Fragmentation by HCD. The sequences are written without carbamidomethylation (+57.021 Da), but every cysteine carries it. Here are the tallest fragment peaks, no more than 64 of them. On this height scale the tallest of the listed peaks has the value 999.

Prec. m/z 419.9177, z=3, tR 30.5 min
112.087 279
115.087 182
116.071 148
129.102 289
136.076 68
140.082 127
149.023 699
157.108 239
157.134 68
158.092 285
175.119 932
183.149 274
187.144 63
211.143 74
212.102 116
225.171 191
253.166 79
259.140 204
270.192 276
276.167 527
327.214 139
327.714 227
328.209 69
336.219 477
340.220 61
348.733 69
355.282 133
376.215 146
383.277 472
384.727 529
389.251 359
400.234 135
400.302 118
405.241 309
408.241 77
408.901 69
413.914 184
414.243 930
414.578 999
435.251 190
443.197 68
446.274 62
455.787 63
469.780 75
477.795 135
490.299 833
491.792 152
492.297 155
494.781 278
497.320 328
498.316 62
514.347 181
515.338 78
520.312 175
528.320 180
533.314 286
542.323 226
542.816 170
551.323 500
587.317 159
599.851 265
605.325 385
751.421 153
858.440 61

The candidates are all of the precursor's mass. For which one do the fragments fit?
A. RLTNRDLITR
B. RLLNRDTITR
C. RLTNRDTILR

Selected: B, RLLNRDTITR. b and y ion matches: 9 for A, 14 for B and 5 for C.

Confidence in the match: 0.99
Fragment assignments: immonium R-NH3 = 112.09 | y1-H2O = 157.11 | y1-NH3 = 158.09 | y1 = 175.12 | b2-NH3 = 253.17 | y2-NH3 = 259.14 | b2 = 270.19 | y2 = 276.17 | b5++ = 327.21 | a3 = 355.28 | b6-NH3++ = 376.22 | b3 = 383.28 | b6++ = 384.73 | y3 = 389.25 | prec-H2O+++ = 413.91 | prec-NH3+++ = 414.24 | prec-NH3+++ isotope = 414.58 | b7++ = 435.25 | y4 = 490.30 | b8++ = 491.79 | b8++ isotope = 492.30 | y8++ = 494.78 | b4 = 497.32 | b9-H2O++ = 533.31 | y9++ = 551.32 | y5-H2O = 587.32 | y5 = 605.33 | b6-NH3 = 751.42 | y7-NH3 = 858.44